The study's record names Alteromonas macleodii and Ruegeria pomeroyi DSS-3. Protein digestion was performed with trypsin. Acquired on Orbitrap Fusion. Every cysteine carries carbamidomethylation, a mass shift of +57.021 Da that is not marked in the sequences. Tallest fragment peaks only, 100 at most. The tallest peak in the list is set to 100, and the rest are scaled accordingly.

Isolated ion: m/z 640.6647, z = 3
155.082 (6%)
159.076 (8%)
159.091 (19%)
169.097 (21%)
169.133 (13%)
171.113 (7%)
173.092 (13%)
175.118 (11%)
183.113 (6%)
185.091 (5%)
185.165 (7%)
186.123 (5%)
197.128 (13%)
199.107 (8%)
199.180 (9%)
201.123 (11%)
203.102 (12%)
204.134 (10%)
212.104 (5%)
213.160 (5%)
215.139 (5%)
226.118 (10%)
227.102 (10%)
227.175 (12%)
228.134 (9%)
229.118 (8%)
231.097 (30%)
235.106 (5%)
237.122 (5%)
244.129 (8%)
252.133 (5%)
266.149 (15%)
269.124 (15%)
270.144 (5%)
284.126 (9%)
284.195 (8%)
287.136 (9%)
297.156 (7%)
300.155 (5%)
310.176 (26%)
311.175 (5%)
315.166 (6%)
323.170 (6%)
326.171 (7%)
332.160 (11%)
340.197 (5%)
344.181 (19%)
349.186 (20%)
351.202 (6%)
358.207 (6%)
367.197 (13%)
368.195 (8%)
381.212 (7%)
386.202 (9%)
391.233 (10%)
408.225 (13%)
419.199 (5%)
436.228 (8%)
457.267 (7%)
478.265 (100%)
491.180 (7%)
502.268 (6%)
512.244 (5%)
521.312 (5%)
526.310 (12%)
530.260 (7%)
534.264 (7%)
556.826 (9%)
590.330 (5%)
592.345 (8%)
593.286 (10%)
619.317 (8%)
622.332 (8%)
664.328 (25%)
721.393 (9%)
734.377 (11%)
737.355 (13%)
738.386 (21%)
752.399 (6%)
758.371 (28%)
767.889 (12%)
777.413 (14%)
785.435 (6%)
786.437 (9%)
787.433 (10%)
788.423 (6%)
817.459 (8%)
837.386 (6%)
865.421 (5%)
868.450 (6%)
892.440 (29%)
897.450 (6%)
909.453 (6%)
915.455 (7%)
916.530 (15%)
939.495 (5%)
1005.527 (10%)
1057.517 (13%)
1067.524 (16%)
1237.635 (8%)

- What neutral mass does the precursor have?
  Neutral mass = 3 × (m/z − 1.00728) = 1918.972 Da.

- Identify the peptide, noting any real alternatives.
  AGVSAPPATYLDLADPAYK (near certain, 99%)

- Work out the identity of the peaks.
  226.118 int GVS-H2O, 228.134 b3, 244.129 int GVS, 252.133 int PAT-H2O, 266.149 int APP, 270.144 int PAT, 284.126 int ADP, 300.155 int DLA, 310.176 y2, 315.166 b4, 332.160 int PAY, 358.207 a5, 367.197 int PPAT, 368.195 b5-H2O, 381.212 y3, 386.202 b5, 478.265 y4, 530.260 int PPATY, 593.286 y5, 664.328 y6, 734.377 b9-H2O, 752.399 b9, 767.889 y14²⁺, 777.413 y7, 892.440 y8, 897.450 b10-H2O, 915.455 b10, 1005.527 y9

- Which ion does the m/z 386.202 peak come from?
  The peak at m/z 386.202 is the ion b5, which here means the first 5 residues (AGVSA), charge 1+.

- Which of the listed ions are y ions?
  y2, y3, y4, y5, y6, y7, y8, y9 and y14.

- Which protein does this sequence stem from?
  Ferric iron ABC transporter, periplasmic ferric iron-binding protein (SPO3287, Q5LNC5, Ruegeria pomeroyi), residues 144 to 162.

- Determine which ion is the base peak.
  The ion at m/z 478.265 is y4, corresponding to the last 4 residues (PAYK), charge 1+.